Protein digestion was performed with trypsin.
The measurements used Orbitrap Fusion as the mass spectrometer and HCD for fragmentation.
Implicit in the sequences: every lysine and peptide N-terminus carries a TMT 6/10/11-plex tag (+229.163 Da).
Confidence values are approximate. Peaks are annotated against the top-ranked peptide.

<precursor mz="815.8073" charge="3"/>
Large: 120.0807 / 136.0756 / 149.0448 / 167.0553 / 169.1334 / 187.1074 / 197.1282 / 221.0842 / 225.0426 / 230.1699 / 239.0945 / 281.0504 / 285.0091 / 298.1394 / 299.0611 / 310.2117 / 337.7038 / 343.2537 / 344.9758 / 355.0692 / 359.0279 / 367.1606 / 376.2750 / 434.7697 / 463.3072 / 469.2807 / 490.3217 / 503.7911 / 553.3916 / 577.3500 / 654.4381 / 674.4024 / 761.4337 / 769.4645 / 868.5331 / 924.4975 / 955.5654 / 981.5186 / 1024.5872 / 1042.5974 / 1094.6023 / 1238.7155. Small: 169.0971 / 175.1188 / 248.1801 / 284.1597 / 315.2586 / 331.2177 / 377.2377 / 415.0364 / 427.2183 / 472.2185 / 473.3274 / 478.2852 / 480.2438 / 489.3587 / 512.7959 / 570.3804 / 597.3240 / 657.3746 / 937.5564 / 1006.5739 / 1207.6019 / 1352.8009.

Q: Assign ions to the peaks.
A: 376.2750 (y1), 463.3072 (y2), 577.3500 (y3), 674.4024 (y4), 337.7038 (y4(2+)), 761.4337 (y5), 924.4975 (y6), 981.5186 (y7), 1094.6023 (y8), 343.2537 (b1), 553.3916 (b3), 654.4381 (b4), 769.4645 (b5), 868.5331 (b6), 955.5654 (b7), 1042.5974 (b8), 1238.7155 (b10), 657.3746 (y4-NH3), 937.5564 (b7-H2O), 1024.5872 (b8-H2O), 315.2586 (a1), 169.0971 (VS-H2O internal), 169.1334 (PV-CO internal), 187.1074 (VS internal), 197.1282 (PV internal), 284.1597 (SPV internal), 310.2117 (PVI internal), 427.2183 (PLTD internal), 136.0756 (immonium Y), 230.1699 (cleaved tag)

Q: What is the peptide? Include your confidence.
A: LPLTDVSSPVILGYSPNSK [99%]

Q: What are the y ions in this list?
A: y1, y2, y3, y4, y5, y6, y7 and y8.

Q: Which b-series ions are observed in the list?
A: b1, b3, b4, b5, b6, b7, b8 and b10.

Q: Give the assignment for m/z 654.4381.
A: At m/z 654.4381 the ion is b4, which denotes the first 4 residues (LPLT), charge 1+.